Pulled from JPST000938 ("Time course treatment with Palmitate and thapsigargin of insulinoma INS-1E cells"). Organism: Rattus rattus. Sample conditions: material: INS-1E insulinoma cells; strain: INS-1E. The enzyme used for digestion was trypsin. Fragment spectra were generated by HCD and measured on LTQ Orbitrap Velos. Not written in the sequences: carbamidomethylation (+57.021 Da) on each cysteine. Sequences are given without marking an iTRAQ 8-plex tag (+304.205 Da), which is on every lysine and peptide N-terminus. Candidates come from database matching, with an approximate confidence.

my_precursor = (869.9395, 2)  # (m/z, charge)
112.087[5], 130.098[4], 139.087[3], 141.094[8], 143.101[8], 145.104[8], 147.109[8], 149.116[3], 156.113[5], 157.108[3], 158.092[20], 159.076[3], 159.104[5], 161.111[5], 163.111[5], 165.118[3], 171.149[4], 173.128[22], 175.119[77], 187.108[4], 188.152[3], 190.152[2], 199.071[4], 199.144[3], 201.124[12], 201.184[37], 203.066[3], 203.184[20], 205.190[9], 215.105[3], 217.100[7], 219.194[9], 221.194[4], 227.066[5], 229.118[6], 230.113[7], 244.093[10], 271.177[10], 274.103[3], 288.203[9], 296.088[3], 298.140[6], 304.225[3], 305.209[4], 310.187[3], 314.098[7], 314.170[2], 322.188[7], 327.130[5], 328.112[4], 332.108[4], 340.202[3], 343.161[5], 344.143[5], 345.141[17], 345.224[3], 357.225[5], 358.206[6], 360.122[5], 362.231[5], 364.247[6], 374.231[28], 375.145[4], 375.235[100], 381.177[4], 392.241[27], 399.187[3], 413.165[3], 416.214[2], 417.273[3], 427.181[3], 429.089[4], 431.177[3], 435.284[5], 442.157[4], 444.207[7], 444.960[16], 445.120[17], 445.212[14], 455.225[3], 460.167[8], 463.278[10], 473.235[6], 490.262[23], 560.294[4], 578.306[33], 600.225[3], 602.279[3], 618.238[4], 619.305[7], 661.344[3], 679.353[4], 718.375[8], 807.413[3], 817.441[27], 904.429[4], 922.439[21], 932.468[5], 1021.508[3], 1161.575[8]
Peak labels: 112.087 immonium R-NH3 | 157.108 y1-H2O | 158.092 y1-NH3 | 171.149 internal VV-CO | 173.128 internal SL-CO | 175.119 y1 | 187.108 internal DV-CO | 199.144 internal VV | 201.124 internal SL | 203.066 internal DS | 215.105 internal DV | 229.118 internal VE | 230.113 internal TQ | 244.093 internal QD | 271.177 y2-NH3 | 288.203 y2 | 305.209 whole tag | 314.098 internal EDS-H2O | 314.170 internal DVV | 327.130 internal DTQ-H2O | 332.108 internal EDS | 343.161 internal QDV | 344.143 internal VED | 345.141 internal DTQ | 357.225 y3-H2O | 358.206 y3-NH3 | 364.247 a1 | 375.235 y3 | 392.241 b1 | 431.177 internal VEDS | 435.284 a2 | 444.207 internal TQDV | 460.167 internal DTQD | 463.278 b2 | 473.235 y4-NH3 | 490.262 y4 | 560.294 b3-H2O | 578.306 b3 | 602.279 y5-NH3 | 619.305 y5 | 661.344 b4-H2O | 679.353 b4 | 718.375 y6 | 807.413 b5 | 817.441 y7 | 904.429 b6-H2O | 922.439 b6 | 932.468 y8 | 1021.508 b7 | 1161.575 y10
Best match: SADTQDVVEDSLR, 99%
PTMs: only the fixed ones; Chemical formula: C64[13C]7H119N20[15N]O29; Monoisotopic mass: 1737.8688 Da; Bonds covered: 12 of 12